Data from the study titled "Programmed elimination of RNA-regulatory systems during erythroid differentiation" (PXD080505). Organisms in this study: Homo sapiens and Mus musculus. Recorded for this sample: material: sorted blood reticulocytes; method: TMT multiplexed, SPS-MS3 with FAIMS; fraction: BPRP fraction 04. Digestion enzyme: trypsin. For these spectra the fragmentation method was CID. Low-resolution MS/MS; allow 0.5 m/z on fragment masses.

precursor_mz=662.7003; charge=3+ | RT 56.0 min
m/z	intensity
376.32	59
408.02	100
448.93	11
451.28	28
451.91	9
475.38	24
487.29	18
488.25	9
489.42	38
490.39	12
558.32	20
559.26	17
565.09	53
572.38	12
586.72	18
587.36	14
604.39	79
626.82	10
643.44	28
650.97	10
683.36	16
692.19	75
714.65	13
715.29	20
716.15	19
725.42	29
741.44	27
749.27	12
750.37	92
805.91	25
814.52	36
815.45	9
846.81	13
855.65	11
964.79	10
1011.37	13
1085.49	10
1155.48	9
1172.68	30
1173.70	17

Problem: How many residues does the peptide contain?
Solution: 16 residues.

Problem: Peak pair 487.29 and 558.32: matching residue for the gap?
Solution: Difference 71.03, in line with alanine (A) (residue mass 71.04).

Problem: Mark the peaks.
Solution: 376.32 y1, 489.42 y2, 604.39 y3, 814.52 y5, 408.02 y5²⁺, 451.28 y6²⁺, 572.38 y8²⁺, 715.29 y11²⁺, 750.37 y12²⁺, 855.65 y14²⁺, 487.29 b4, 558.32 b5, 1085.49 b10, 1172.68 b11, 586.72 b11²⁺, 692.19 b13²⁺, 749.27 b14²⁺, 805.91 b15²⁺, 490.39 y2+i, 815.45 y5+i, 1173.70 b11+i

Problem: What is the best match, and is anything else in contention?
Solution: LYPIANGNNQSPIDIK(tmt)
Certainty: 99%
Could also be: none

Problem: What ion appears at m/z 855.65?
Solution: m/z 855.65 corresponds to y14²⁺, i.e. the last 14 residues (PIANGNNQSPIDIK), charge 2+.

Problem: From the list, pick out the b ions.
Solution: b4, b5, b10, b11, b13, b14 and b15.